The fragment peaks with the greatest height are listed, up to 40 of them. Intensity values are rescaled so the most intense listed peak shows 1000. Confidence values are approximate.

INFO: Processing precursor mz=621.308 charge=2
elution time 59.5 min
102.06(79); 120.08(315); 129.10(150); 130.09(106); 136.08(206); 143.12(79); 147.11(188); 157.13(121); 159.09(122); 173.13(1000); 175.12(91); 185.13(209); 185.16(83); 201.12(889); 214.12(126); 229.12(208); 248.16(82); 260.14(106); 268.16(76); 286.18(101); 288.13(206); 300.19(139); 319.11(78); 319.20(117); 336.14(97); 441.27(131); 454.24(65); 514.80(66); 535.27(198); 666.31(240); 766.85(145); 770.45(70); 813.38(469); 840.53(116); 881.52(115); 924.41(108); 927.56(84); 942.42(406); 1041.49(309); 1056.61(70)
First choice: SLVEFMSEATK
ID confidence: 99%
Modifications: none | Backbone bonds with an ion: 8 of 10 | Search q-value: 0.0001 | Source protein: Nesprin-1-like (LOC116308019, A0A6P8J3K3) | Neutral mass: 1240.601 Da | Order not fixed by the main ion series: S1-L2, S7-E8
Interpreted peaks: y1 +K (147.11) | y2 +T (248.16) | y3 +A (319.20) | y5 +SE (535.27) | y6 +M (666.31) | y7 +F (813.38) | y8 +E (942.42) | y9 +V (1041.49) | b2 +SL (201.12) | b3 +V (300.19) | y1-H2O (129.10) | y1-NH3 (130.09) | y8-H2O (924.41) | a2 (173.13) | internal VE (229.12) | Imm-E (102.06) | Imm-F (120.08)

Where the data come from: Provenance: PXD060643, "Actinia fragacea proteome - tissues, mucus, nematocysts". The origin of the sample is Actinia fragacea. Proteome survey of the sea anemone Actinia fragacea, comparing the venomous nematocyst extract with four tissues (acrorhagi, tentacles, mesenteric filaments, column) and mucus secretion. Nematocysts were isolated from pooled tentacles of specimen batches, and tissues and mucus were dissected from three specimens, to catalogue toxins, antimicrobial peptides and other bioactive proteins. Conditions of this sample: material: nematocysts; extract: SDT buffer protein extract, trypsin digest. Protease: trypsin. Acquisition instrument: Q Exactive HF.